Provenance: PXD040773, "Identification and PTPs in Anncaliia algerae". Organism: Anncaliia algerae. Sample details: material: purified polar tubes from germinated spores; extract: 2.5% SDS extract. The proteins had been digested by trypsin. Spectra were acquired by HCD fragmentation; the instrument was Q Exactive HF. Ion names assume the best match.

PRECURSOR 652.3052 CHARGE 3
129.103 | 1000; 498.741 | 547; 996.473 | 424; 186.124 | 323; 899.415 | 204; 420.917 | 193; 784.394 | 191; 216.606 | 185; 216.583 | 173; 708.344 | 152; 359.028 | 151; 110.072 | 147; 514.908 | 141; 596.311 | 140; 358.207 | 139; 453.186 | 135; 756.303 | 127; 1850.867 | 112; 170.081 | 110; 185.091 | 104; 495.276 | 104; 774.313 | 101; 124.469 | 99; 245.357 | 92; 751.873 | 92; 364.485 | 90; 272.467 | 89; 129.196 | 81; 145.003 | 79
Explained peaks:
358.21 → y4+
495.28 → y5+
596.31 → y6+
784.39 → y8+
899.42 → y9+
996.47 → y10+
498.74 → y10++
708.34 → y14++
751.87 → y15++
453.19 → b5+
774.31 → b8+
129.10 → y1-H2O+
1850.87 → y19-NH3+
756.30 → b8-H2O+
186.12 → int. GK
110.07 → H immonium
Putative peptide: SGGNHSSFGKPDSTTHGGPK
Estimated probability: 0.90
Modified residues: none
Formula: C81H123N27O30
Monoisotopic mass: 1953.8929 Da
Explained intensity: 71%
Backbone bonds with an ion: 9 of 19
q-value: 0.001
Protein match: Bromo domain-containing protein (H312_02738, A0A059EYC7)
Taxon: Anncaliia algerae
Residues the ladder does not order: S1-H5, S7-F8, G9-K10, S13-T14, G17-K20